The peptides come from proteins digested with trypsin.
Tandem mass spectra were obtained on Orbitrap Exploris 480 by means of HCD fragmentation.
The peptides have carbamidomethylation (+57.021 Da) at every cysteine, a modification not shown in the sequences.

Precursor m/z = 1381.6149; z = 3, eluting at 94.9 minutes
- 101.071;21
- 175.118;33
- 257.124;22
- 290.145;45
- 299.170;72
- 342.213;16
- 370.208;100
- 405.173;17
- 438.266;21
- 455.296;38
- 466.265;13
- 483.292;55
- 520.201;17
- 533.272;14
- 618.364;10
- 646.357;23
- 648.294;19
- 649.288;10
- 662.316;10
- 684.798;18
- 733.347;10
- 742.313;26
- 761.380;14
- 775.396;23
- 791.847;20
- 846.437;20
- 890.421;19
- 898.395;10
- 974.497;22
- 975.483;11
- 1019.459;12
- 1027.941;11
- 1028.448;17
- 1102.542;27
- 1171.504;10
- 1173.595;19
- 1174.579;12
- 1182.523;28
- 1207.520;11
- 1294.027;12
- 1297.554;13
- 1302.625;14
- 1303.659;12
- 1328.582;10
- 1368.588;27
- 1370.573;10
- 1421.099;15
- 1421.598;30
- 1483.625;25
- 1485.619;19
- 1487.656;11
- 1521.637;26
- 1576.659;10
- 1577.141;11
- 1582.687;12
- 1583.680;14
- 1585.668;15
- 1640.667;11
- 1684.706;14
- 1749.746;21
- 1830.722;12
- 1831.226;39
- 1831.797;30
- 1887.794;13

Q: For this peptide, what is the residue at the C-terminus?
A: R = arginine.

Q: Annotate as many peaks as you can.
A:
y1 +R 175.118
y2 +D 290.145
y3 +D 405.173
y4 +D 520.201
y5 +K 648.294
y6 +I 761.380
y7 +E 890.421
y8 +E 1019.459
y9 +Y 1182.523
y10 +D 1297.554
y10 2+ 649.288
y11 +A 1368.588
y11 2+ 684.798
y12 +D 1483.625
y12 2+ 742.313
y13 +V 1582.687
y13 2+ 791.847
y15 2+ +NV 898.395
y18 2+ +SGD 1027.941
y21 2+ +SAE 1171.504
y28 2+ 1421.099
y29 2+ +E 1485.619
y33 2+ 1684.706
b3 +LGQ 299.170
b4 +A 370.208
b5 +I 483.292
b6 +Y 646.357
b7 +E 775.396
b8 +A 846.437
b9 +Q 974.497
b10 +Q 1102.542
b11 +A 1173.595
b12 +E 1302.625
y31-NH3 2+ 1576.659
y32-NH3 2+ 1640.667
b5-NH3 466.265
a4 342.213
a5 455.296
a6 618.364
int(QQ) 257.124
immonium Q 101.071
y18 2+ 13C 1028.448
y28 2+ 13C 1421.598
y13 13C 1583.680

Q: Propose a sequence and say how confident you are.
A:
#1 LGQAIYEAQQAEGGAAGDASAESGDNVVDADYEEIKDDDR (very high, 98%)

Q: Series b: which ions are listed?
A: b3, b4, b5, b6, b7, b8, b9, b10, b11 and b12.